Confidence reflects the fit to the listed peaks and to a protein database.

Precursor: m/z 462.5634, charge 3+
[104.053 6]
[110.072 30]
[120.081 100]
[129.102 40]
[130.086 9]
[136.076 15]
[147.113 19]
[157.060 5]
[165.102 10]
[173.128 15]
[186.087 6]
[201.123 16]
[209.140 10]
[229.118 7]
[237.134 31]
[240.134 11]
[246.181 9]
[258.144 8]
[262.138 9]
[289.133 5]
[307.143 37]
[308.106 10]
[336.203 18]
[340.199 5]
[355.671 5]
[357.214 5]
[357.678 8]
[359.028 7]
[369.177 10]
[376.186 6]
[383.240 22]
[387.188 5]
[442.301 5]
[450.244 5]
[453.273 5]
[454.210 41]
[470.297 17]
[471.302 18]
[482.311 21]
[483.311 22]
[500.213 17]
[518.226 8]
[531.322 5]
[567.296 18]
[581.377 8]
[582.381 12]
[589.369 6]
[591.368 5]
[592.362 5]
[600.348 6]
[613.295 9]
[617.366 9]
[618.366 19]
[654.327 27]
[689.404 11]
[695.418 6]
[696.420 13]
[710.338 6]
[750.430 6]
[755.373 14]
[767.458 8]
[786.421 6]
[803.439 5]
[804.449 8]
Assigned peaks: 147.113 is y1, 307.143 is y2, 454.210 is y3, 567.296 is y4, 654.327 is y5, 755.373 is y6, 258.144 is b2, 387.188 is b3, 518.226 is b4, 129.102 is y1-H2O, 130.086 is y1-NH3, 289.133 is y2-H2O, 240.134 is b2-H2O, 369.177 is b3-H2O, 500.213 is b4-H2O, 613.295 is b5-H2O, 357.678 is b6-H2O 2+, 104.053 is imm. M, 120.081 is imm. F
Possible peptides: {"EKEMITSLFC(cam)K": "confident, 99%"}
Modified residues: carbamidomethylation on C10
Calculated mass: 1384.6731 Da
Share of listed intensity explained: 45%
Bonds covered: 9 of 10
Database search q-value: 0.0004
Source protein: Ryanodine receptor 1 (Ryr1, E9PZQ0)
Protein positions: 3036-3046
Precursor neutral mass: 1384.668 Da
Order not fixed by the main ion series: E1-K2
Further peaks fit a co-eluting peptide: KLDLFANVVHVK/3 at m/z 461.61, with 246.181 is y2, 357.214 is b3, 383.240 is y3, 470.297 is b4, 482.311 is y4, 581.377 is y5, 617.366 is b5, 695.418 is y6

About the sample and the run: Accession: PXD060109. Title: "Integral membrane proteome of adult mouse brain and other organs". The sample is from Mus musculus. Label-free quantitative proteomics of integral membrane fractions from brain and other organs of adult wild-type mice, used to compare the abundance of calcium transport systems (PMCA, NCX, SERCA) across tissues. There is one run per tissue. The sample: genotype: wild type; material: skeletal muscle; extract: integral membrane fraction (carbonate-extracted); time: adult. Proteins were proteolysed with trypsin.